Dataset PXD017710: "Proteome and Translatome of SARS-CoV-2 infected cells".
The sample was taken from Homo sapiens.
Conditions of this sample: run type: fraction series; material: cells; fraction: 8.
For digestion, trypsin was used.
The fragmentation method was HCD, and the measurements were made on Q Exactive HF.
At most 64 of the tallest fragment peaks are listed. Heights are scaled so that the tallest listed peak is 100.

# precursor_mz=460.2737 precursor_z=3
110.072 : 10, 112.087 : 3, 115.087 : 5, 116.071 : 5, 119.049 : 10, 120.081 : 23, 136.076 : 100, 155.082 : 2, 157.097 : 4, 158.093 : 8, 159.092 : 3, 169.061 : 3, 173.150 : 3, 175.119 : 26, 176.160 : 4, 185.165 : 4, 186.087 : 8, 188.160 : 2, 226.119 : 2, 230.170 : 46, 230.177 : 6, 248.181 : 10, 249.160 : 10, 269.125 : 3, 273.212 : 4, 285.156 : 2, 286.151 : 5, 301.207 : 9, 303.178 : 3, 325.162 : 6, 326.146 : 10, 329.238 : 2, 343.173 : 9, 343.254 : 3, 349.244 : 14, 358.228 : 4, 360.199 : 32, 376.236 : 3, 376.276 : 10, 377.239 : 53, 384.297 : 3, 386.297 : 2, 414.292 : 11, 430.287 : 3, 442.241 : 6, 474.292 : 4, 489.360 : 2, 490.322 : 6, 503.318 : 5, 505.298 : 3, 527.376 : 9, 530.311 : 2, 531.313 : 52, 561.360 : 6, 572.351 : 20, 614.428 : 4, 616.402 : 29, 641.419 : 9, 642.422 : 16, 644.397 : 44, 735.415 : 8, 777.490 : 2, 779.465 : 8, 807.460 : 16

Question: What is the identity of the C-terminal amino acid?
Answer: R, that is, arginine.

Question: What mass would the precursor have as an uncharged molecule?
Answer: It comes to 1377.799 Da, via (m/z − 1.00728) × 3.

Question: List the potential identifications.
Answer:
* [TMT6plex]-FPGLYIVGQR (prob. 0.99)

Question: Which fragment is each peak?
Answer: 112.087 -> Imm-R-NH3, 120.081 -> Imm-F, 136.076 -> Imm-Y, 155.082 -> internal-PG, 157.097 -> internal-VG, 158.093 -> y1-NH3, 175.119 -> y1, 186.087 -> internal-GQ, 230.170 -> cleaved tag, 285.156 -> internal-VGQ, 286.151 -> y2-NH3, 303.178 -> y2, 343.173 -> y3-NH3, 349.244 -> a1, 360.199 -> y3, 377.239 -> b1, 442.241 -> y4-NH3, 474.292 -> b2, 503.318 -> a3, 531.313 -> b3, 572.351 -> y5, 616.402 -> a4, 644.397 -> b4, 735.415 -> y6, 779.465 -> a5, 807.460 -> b5

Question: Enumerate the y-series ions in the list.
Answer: y1, y2, y3, y5 and y6.

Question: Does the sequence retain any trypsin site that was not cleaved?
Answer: The peptide contains none.